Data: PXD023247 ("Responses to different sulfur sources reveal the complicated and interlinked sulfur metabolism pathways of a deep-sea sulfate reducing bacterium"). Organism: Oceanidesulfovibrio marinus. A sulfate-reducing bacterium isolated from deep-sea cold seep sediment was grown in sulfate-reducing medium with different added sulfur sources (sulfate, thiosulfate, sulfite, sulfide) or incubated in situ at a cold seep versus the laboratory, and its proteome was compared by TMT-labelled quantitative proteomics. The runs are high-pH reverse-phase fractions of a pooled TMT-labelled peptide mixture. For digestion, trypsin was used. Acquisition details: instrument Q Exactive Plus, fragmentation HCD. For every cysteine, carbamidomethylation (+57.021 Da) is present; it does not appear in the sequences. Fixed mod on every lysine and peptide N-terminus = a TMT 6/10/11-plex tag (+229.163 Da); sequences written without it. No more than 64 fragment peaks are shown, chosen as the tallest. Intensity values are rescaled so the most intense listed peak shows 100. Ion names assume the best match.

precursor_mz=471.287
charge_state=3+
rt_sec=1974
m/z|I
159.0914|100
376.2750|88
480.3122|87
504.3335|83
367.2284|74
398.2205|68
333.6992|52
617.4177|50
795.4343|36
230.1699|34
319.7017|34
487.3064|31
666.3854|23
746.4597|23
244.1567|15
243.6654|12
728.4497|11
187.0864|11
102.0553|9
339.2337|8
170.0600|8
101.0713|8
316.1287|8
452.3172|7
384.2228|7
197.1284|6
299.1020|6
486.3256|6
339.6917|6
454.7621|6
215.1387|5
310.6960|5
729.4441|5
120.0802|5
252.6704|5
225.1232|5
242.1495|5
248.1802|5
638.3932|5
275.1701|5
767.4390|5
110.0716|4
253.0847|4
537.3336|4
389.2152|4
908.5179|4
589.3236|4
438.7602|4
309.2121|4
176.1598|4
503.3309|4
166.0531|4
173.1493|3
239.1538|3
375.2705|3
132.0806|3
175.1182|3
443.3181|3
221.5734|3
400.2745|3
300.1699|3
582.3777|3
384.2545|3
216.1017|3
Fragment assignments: 376.2750 is y1 +K, 504.3335 is y2 +Q, 252.6704 is y2++, 617.4177 is y3 +L, 309.2121 is y3++, 746.4597 is y4 +E, 367.2284 is b1 +H, 480.3122 is b2 +L, 666.3854 is b3 +W, 333.6992 is b3++, 795.4343 is b4 +E, 398.2205 is b4++, 908.5179 is b5 +L, 454.7621 is b5++, 486.3256 is y2-H2O, 487.3064 is y2-NH3, 244.1567 is y2-NH3++, 728.4497 is y4-H2O, 389.2152 is b4-H2O++, 339.2337 is a1, 452.3172 is a2, 638.3932 is a3, 767.4390 is a4, 242.1495 is internal-LQ, 300.1699 is internal-LW, 316.1287 is internal-WE, 101.0713 is imm(Q), 102.0553 is imm(E), 110.0716 is imm(H), 159.0914 is imm(W), 230.1699 is tag ion
Top candidate: HLWELQK (very strong)
Formula: C61[13C]8H108N14[15N]2O15
Intensity explained: 82%
Bond coverage: 6 of 6
Neutral mass: 1410.839 Da
Order taken from the database: none